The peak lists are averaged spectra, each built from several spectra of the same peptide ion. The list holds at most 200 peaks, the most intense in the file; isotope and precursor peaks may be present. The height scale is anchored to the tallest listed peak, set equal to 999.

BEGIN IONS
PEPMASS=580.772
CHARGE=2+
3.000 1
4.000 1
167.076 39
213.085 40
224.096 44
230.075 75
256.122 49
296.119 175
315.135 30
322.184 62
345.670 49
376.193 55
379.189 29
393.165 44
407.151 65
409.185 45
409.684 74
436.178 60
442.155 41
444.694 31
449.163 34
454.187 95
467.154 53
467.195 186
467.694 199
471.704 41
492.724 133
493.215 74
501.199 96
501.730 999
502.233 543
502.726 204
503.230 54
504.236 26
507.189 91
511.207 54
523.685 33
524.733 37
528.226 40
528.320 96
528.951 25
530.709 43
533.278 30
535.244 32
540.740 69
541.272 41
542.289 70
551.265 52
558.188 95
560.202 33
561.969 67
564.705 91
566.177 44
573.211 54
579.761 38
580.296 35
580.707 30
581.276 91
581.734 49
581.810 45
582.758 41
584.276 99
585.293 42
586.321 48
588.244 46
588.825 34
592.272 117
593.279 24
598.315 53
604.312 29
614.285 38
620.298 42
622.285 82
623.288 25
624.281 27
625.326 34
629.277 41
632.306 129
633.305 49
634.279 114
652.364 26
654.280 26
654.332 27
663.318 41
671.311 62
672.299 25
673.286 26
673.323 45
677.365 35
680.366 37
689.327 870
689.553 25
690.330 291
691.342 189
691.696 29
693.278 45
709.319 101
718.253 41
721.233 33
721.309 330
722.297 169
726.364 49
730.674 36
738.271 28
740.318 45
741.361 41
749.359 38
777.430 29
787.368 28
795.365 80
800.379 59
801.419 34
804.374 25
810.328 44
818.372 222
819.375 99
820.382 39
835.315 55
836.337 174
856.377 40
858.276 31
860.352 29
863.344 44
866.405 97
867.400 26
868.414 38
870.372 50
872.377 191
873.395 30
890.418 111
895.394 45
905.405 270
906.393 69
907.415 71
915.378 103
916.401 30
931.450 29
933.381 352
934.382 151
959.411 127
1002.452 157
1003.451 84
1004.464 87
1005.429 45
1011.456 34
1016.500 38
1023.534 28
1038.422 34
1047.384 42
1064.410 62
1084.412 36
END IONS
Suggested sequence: SAPSEPGSC[+57.0215]LR
Conf.: 0.99
Molecular formula: C46H77N15O18S | Calculated monoisotopic mass: 1159.5292 Da | Stretches of unproven order: S1-A2, S8-R11
Peak identities: 256.122 [b3]; 409.684 [y7++]; 444.694 [y8-NH3++]; 454.187 [b5-H2O]; 492.724 [y9-H2O++]; 493.215 [y9-NH3++]; 501.730 [y9++]; 502.233 [y9++ 13C]; 502.726 [y9++ 13C2]; 503.230 [y9++ 13C3]; 528.226 [y10-H2O++]; 535.244 [y4]; 592.272 [y5]; 593.279 [y5 13C]; 671.311 [y6-H2O]; 672.299 [y6-NH3]; 689.327 [y6]; 690.330 [y6 13C]; 691.342 [y6 13C2]; 800.379 [y7-H2O]; 818.372 [y7]; 819.375 [y7 13C]; 820.382 [y7 13C2]; 905.405 [y8]; 1002.452 [y9]; 1003.451 [y9 13C]; 1004.464 [y9 13C2]

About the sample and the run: Sampled organism(s): Zea mays. How were the ions fragmented? By CID.